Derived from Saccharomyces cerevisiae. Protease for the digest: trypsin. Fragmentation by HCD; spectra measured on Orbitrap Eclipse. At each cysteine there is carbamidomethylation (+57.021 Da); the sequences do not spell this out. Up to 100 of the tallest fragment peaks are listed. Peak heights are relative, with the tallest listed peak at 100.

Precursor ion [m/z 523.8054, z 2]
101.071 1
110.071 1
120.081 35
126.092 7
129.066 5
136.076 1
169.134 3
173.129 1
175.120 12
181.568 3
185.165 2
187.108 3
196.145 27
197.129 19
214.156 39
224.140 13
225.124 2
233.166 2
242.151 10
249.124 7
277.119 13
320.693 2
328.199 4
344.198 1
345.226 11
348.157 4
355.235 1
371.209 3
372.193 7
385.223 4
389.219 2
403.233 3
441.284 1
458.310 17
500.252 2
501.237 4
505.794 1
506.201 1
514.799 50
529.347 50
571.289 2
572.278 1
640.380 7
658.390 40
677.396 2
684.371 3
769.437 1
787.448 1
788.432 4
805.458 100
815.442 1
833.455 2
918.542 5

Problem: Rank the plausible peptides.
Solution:
1. QIFEALK[Acetyl]R (very strong)

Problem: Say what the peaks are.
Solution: a(1) 101.071 | immonium F 120.081 | immonium K(ac)-NH3 126.092 | y(1) 175.120 | a(2) 214.156 | b(2)-H2O 224.140 | b(2)-NH3 225.124 | b(2) 242.151 | internal FE-CO 249.124 | internal FE 277.119 | y(5)-H2O(2+) 320.693 | y(2)-NH3 328.199 | y(2) 345.226 | internal FEA 348.157 | internal ALK[Acetyl] 355.235 | b(3)-H2O 371.209 | b(3)-NH3 372.193 | b(3) 389.219 | y(6)(2+) 403.233 | y(3)-NH3 441.284 | y(3) 458.310 | b(4)-H2O 500.252 | b(4)-NH3 501.237 | prec-H2O(2+) 514.799 | y(4) 529.347 | b(5)-H2O 571.289 | b(5)-NH3 572.278 | y(5)-H2O 640.380 | y(5) 658.390 | b(6)-H2O 684.371 | y(6)-H2O 787.448 | y(6)-NH3 788.432 | y(6) 805.458 | y(7) 918.542

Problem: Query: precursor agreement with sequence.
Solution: +4.0 ppm, based on a calculated m/z of 523.8033.

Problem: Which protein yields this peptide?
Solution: ATP-dependent bile acid permease (YBT1, P32386), residues 1486 to 1493.

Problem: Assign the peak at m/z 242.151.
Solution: Assignment for m/z 242.151: b(2), i.e. the first 2 residues (QI), charge 1+.